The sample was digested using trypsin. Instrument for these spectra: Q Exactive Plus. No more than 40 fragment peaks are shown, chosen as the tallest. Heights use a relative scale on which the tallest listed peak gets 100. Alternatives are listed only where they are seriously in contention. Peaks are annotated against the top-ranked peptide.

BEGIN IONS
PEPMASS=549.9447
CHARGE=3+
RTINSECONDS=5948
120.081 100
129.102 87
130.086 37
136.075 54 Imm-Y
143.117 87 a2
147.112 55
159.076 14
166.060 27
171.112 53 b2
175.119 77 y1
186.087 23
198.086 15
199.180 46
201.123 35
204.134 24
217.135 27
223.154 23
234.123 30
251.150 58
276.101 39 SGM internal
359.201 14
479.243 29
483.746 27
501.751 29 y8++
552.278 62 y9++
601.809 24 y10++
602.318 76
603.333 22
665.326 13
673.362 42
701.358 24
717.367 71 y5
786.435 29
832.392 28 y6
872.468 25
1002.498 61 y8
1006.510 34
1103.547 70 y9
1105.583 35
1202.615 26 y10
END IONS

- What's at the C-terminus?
  Arginine (R)

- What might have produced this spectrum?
  VASGMVTGLDHYIER
Probability: 99%

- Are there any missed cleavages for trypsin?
  No missed cleavages.